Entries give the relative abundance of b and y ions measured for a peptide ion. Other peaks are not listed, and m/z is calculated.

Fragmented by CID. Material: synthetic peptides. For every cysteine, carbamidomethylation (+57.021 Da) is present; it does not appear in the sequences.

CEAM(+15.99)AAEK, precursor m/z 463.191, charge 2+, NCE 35
147.1128 | 69 y1 / 276.1554 | 116 y2
290.0805 | 332 b2 / 318.6547 | 28 y6++
347.1925 | 125 y3 / 361.1176 | 40 b3
383.1760 | 102 y7++ / 418.2296 | 334 y4
565.2650 | 120 y5 / 579.1901 | 137 b5
636.3021 | 1000 y6 / 650.2272 | 14 b6
765.3447 | 31 y7 / 779.2698 | 103 b7

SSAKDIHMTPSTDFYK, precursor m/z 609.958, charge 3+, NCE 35
175.0713 | 5 b2 / 229.1259 | 12 y3++
245.1188 | 3 b5++ / 246.1084 | 4 b3
310.1761 | 5 y2 / 337.1632 | 2 y5++
370.1903 | 145 b7++ / 374.2034 | 15 b4
429.2056 | 84 y7++ / 435.7105 | 49 b8++
457.2445 | 62 y3 / 479.7295 | 31 y8++
486.2344 | 231 b9++ / 489.2303 | 209 b5
534.7607 | 6 b10++ / 572.2715 | 18 y4
578.2768 | 1000 b11++ / 602.3144 | 29 b6
613.7792 | 7 y10++ / 670.3212 | 363 y11++
673.3192 | 11 y5 / 686.3141 | 79 b13++
727.8347 | 21 y12++ / 739.3734 | 75 b7
759.8483 | 9 b14++ / 760.3512 | 30 y6
791.8821 | 28 y13++ / 827.4007 | 42 y14++
841.3799 | 34 b15++ / 857.4039 | 321 y7
870.4138 | 15 b8 / 958.4517 | 106 y8
971.4615 | 20 b9 / 1089.4921 | 61 y9

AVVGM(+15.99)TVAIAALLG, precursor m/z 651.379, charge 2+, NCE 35
189.1234 | 13 y2 / 270.1812 | 6 b3
302.2074 | 17 y3 / 327.2027 | 7 b4
373.2445 | 17 y4 / 444.2816 | 75 y5
474.2381 | 26 b5 / 557.3657 | 1000 y6
575.2858 | 33 b6 / 628.4028 | 241 y7
674.3542 | 51 b7 / 727.4713 | 16 y8
745.3913 | 34 b8 / 828.5189 | 18 y9
858.4753 | 110 b9 / 929.5125 | 36 b10
975.5543 | 11 y10 / 1000.5496 | 86 b11
1032.5758 | 9 y11 / 1113.6337 | 215 b12
1131.6442 | 1 y12

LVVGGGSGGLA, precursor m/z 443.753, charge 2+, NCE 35
203.1390 | 119 y2 / 213.1598 | 117 b2
260.1605 | 64 y3 / 312.2282 | 245 b3
317.1819 | 49 y4 / 369.2496 | 155 b4
404.2140 | 97 y5 / 426.2711 | 1000 b5
461.2354 | 91 y6 / 483.2926 | 6 b6
518.2569 | 113 y7 / 570.3246 | 27 b7
575.2784 | 448 y8 / 627.3461 | 50 b8
674.3468 | 119 y9 / 684.3675 | 192 b9
773.4152 | 42 y10 / 797.4516 | 291 b10

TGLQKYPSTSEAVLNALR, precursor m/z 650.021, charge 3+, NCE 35
237.1452 | 3 y4++ / 272.1605 | 29 b3
288.2030 | 149 y2 / 343.2214 | 31 y6++
346.1923 | 3 b6++ / 359.2401 | 143 y3
378.7400 | 15 y7++ / 394.7187 | 5 b7++
400.2191 | 63 b4 / 438.2347 | 9 b8++
443.2613 | 17 y8++ / 473.2831 | 766 y4
486.7773 | 34 y9++ / 488.7585 | 45 b9++
528.3140 | 105 b5 / 532.2745 | 56 b10++
537.3011 | 74 y10++ / 580.8171 | 15 y11++
586.3671 | 1000 y5 / 596.7958 | 542 b11++
629.3435 | 193 y12++ / 632.3144 | 738 b12++
681.8486 | 446 b13++ / 685.4355 | 512 y6
691.3774 | 317 b6 / 710.8752 | 51 y13++
738.3907 | 385 b14++ / 756.4727 | 400 y7
795.4121 | 221 b15++ / 830.9307 | 320 b16++
838.9520 | 139 y15++ / 875.4622 | 81 b8
885.5153 | 96 y8 / 924.0047 | 20 y17++
972.5472 | 47 y9 / 976.5098 | 61 b9
1063.5419 | 39 b10 / 1073.5950 | 21 y10
1160.6270 | 4 y11 / 1192.5845 | 20 b11
1257.6797 | 1 y12 / 1263.6216 | 22 b12
1475.7740 | 2 b14

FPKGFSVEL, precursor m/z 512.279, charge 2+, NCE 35
245.1284 | 18 b2 / 261.1445 | 74 y2
289.1603 | 2 b5++ / 332.6763 | 3 b6++
360.2129 | 15 y3 / 373.2234 | 68 b3
382.2105 | 38 b7++ / 390.2185 | 6 y7++
430.2449 | 23 b4 / 438.7449 | 103 y8++
446.7318 | 1000 b8++ / 577.3133 | 49 b5
594.3134 | 2 y5 / 651.3348 | 11 y6
664.3453 | 56 b6 / 763.4138 | 569 b7
779.4298 | 58 y7 / 876.4825 | 39 y8
892.4564 | 360 b8

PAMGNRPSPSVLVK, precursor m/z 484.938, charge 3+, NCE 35
147.1128 | 25 y1 / 169.0972 | 130 b2
180.1363 | 7 y3++ / 246.1812 | 34 y2
273.1865 | 20 y5++ / 300.1376 | 42 b3
314.1552 | 62 b6++ / 321.7129 | 13 y6++
357.1591 | 46 b4 / 359.2653 | 53 y3
365.2289 | 19 y7++ / 406.1976 | 52 b8++
454.7240 | 84 b9++ / 458.3337 | 89 y4
471.2020 | 143 b5 / 491.8058 | 39 y9++
498.2400 | 28 b10++ / 545.3657 | 7 y5
547.7742 | 53 b11++ / 548.8273 | 118 y10++
577.3380 | 329 y11++ / 604.3162 | 245 b12++
627.3032 | 45 b6 / 642.8583 | 1000 y12++
653.8505 | 78 b13++ / 678.3768 | 967 y13++
724.3559 | 27 b7 / 729.4505 | 12 y7
811.3879 | 12 b8 / 826.5033 | 30 y8
908.4407 | 9 b9 / 982.6044 | 1 y9
995.4727 | 2 b10 / 1094.5411 | 3 b11
1207.6252 | 5 b12

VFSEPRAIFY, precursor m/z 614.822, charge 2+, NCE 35
182.0812 | 85 y1 / 247.1441 | 295 b2
329.1496 | 498 y2 / 334.1761 | 68 b3
335.1896 | 7 y5++ / 383.7159 | 14 y6++
394.2085 | 3 b7++ / 442.2336 | 28 y3
448.2372 | 2 y7++ / 450.7505 | 53 b8++
463.2187 | 154 b4 / 491.7533 | 59 y8++
513.2708 | 9 y4 / 524.2847 | 310 b9++
560.2715 | 4 b5 / 565.2875 | 101 y9++
669.3719 | 15 y5 / 716.3726 | 20 b6
766.4246 | 627 y6 / 787.4097 | 43 b7
895.4672 | 98 y7 / 900.4938 | 784 b8
982.4993 | 1000 y8 / 1047.5621 | 393 b9
1129.5676 | 20 y9

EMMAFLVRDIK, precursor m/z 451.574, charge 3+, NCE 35
147.1128 | 25 y1 / 188.1155 | 20 y3++
260.1969 | 238 y2 / 261.0904 | 86 b2
266.1661 | 18 y4++ / 315.7003 | 162 y5++
372.2423 | 1000 y6++ / 375.2238 | 128 y3
392.1308 | 27 b3 / 445.7766 | 769 y7++
463.1679 | 7 b4 / 481.2951 | 635 y8++
531.3250 | 15 y4 / 546.8154 | 341 y9++
547.2621 | 447 b9++ / 603.8041 | 29 b10++
610.2364 | 31 b5 / 612.3356 | 29 y10++
630.3933 | 9 y5 / 723.3204 | 7 b6
743.4774 | 6 y6 / 961.5829 | 2 y8
1092.6234 | 1 y9

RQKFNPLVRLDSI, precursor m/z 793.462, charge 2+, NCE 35
285.1670 | 3 b2 / 334.1609 | 3 y3
386.2166 | 1 b6++ / 413.2619 | 14 b3
447.2449 | 8 y4 / 456.7793 | 4 y8++
492.2929 | 8 b8++ / 513.8007 | 8 y9++
560.3303 | 13 b4 / 570.3434 | 43 b9++
587.3350 | 19 y10++ / 603.3461 | 13 y5
626.8855 | 22 b10++ / 651.3824 | 8 y11++
674.3733 | 37 b5 / 684.3989 | 1000 b11++
702.4145 | 12 y6 / 715.4117 | 15 y12++
727.9150 | 57 b12++ / 815.4985 | 3 y7
884.5101 | 18 b7 / 912.5513 | 21 y8
983.5785 | 29 b8 / 1026.5942 | 18 y9
1139.6796 | 1 b9 / 1173.6626 | 11 y10
1252.7637 | 3 b10 / 1301.7576 | 21 y11
1429.8162 | 26 y12